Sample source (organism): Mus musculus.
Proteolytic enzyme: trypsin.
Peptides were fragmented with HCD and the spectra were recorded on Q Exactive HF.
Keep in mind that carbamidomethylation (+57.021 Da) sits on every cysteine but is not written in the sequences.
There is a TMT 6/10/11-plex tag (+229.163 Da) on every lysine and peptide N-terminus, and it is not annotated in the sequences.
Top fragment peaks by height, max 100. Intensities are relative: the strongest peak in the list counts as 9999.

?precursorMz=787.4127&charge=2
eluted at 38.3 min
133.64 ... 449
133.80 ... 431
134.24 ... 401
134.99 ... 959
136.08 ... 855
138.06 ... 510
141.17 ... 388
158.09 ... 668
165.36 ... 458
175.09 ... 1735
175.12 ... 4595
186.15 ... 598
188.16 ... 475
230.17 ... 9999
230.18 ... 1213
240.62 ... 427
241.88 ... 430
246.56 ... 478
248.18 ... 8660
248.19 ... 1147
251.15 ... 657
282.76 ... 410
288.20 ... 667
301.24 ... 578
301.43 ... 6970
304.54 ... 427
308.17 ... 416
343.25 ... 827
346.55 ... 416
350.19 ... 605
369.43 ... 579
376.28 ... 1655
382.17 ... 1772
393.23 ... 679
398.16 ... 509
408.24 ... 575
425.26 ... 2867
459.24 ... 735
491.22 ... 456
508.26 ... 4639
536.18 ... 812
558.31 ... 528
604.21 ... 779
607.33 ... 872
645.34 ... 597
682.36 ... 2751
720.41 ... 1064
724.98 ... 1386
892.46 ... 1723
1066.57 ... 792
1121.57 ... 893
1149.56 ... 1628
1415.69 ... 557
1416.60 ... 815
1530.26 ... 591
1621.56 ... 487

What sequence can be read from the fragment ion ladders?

The neutral mass is 1572.811 Da for the 2+ precursor at m/z 787.4127.

y-ion ladder, read starting at the C-terminus, from H2O plus a proton (19.018):
y1 175.12: +156.10 = R
y2 288.20: +113.08 = L/I
y3 425.26: +137.06 = H
y5 682.36: +257.10 = a gap that may be A + W, or C(+57.02) + P, or E + Q (this step gives no order)
y ion 1066.57: +384.21 = a gap, left open
From the final y ion to the whole peptide (MH+): 507.25 = a gap that may be D + Y, or M + M(+15.99), after taking off the terminal +229.16 (this step gives no order)

In the b series, reading runs from the N-terminus and begins at a proton (1.007):
b1 393.23: +392.22 = Y with the terminal +229.16
b2 508.26: +115.03 = D
b3 607.33: +99.07 = V
b4 720.41: +113.08 = L/I
b6 892.46: +172.05 = a gap that may be D + G (this step gives no order)
b8 1149.56: +257.10 = a gap that may be A + W, or C(+57.02) + P, or E + Q (this step gives no order)
The gap from the last b ion to the whole peptide (MH+, less water) is 406.25, which corresponds to a gap, left open

Partial sequence: YDVL(172.05 Da)(257.10 Da)HLR. L stands for leucine or isoleucine, which have the same mass.

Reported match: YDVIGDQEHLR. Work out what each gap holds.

The gap of 172.05 is GD, calculated 172.048.
The gap of 257.10 is QE, calculated 257.101.
Total: 1572.810 Da calculated, 1572.811 Da from the precursor.

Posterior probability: 99%
Peak identities: 136.08 [immonium Y], 158.09 [y1-NH3+], 175.12 [y1+], 230.17 [intact tag], 288.20 [y2+], 393.23 [b1+], 408.24 [y3-NH3+], 425.26 [y3+], 508.26 [b2+], 607.33 [b3+], 682.36 [y5+], 720.41 [b4+], 892.46 [b6+], 1066.57 [y9+], 1121.57 [a8+], 1149.56 [b8+]